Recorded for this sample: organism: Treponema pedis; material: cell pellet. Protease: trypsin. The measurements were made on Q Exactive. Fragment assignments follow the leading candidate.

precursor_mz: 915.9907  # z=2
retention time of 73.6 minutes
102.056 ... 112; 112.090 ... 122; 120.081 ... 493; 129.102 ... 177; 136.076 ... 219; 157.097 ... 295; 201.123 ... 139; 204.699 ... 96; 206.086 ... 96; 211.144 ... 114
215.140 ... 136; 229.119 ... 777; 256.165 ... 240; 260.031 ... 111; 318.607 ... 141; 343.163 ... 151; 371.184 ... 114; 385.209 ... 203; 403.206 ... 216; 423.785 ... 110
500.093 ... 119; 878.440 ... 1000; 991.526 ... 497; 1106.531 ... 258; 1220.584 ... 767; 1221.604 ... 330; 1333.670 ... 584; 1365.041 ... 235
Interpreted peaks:
* 403.206 = y3 +NNR
* 878.440 = y8
* 991.526 = y9 +I
* 1220.584 = y11 +ND
* 1333.670 = y12 +L
* 157.097 = b2 +GV
* 256.165 = b3 +V
* 385.209 = b4 +E
* 129.102 = a2
* 201.123 = internal-VE-28
* 229.119 = internal-VE
* 102.056 = Imm-E
* 120.081 = Imm-F
Best hit: GVVEILNDIGTGFINNR (0.99)
PTMs: none
Molecular formula: C80H131N23O26
Share of listed intensity explained: 70%
Bond coverage: 8 of 16
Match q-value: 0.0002
Protein: Permease (TPE_0314, S5ZRY0)
Position in protein: 59-75
Order not shown by the fragments: G1-V2, N7-D8, G10-I14, N15-R17